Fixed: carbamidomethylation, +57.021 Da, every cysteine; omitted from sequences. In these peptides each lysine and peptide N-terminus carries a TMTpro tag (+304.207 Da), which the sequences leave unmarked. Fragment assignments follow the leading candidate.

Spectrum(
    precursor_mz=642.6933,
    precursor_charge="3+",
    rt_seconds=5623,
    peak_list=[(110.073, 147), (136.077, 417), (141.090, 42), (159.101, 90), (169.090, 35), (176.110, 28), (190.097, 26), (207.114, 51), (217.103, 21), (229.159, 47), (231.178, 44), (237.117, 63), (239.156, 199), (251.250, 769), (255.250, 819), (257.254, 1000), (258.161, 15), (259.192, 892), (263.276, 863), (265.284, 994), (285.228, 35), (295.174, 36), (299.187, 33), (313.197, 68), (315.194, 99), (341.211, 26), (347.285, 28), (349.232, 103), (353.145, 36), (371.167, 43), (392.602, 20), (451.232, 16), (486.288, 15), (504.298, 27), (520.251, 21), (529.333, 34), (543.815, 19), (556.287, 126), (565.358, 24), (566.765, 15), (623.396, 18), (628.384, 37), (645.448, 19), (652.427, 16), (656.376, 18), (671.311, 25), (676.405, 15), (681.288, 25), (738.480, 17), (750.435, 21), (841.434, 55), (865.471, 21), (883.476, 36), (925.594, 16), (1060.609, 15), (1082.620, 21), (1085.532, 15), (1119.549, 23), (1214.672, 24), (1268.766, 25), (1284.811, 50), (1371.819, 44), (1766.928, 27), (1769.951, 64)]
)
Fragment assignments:
y4	556.287
y5	671.311
y7	841.434
b6++	628.384
imm. Y	136.077
Matches:
#1 KANYAVDAYFR (confidence 0.90)
Modifications: only the fixed ones | Molecular formula: C77[13C]14H138N18[15N]4O23 | Cleavages seen: 3 of 10

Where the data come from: Species of origin: Cricetulus griseus. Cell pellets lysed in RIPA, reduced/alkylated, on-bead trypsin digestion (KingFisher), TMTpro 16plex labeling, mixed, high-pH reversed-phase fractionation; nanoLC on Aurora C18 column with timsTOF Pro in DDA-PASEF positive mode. Enzymatic digestion was performed using trypsin. The mass spectrometer used for acquisition was timsTOF Pro.